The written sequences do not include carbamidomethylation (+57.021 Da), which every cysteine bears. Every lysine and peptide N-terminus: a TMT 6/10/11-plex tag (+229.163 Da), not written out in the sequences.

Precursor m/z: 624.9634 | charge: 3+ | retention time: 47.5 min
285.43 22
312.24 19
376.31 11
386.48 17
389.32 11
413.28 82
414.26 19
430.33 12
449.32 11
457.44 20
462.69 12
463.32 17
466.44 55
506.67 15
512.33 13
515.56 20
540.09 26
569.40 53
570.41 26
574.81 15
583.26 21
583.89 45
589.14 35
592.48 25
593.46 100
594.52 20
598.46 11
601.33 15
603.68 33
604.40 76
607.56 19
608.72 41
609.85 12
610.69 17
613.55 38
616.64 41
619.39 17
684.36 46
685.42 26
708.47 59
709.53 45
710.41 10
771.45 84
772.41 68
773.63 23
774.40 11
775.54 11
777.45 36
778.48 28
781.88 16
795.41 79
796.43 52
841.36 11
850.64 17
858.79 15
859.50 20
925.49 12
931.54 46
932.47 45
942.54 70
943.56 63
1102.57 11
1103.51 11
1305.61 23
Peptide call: VTYDSFCSN[Deamidated]GVTHR [98%]
Theoretical neutral mass: 1871.8675 Da
Protein: Integrin beta-2 (ITGB2, P05107)
Taxon: Homo sapiens
Assignments: 285.43: y5++, 312.24: y2, 386.48: y7++, 413.28: y3, 414.26: y3 isotope, 430.33: b2, 457.44: y8-H2O++, 466.44: y8++, 512.33: y4, 540.09: y9++, 569.40: y5, 570.41: y5 isotope, 583.26: y10++, 593.46: b3, 594.52: b3 isotope, 619.39: prec-H2O+++, 684.36: y6, 685.42: y6 isotope, 708.47: b4, 771.45: y7, 777.45: b5-H2O, 795.41: b5, 796.43: b5 isotope, 931.54: y8, 942.54: b6, 1102.57: b7

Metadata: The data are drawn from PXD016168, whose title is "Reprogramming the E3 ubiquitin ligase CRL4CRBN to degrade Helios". The sample was obtained from Homo sapiens. Sample conditions: run type: fraction series; strain: Jurkat; material: cells; health: T-cell acute lymphoblastic leukemia cell line; time: 4 hours; tmt channels: vehicle (DMSO) x3, ALV1 1 µM, ALV2 1 µM; fraction: 24. Digestion protease: trypsin. Fragment spectra were generated by CID and measured on Orbitrap Fusion Lumos. Expect fragment mass errors of up to 0.5 m/z.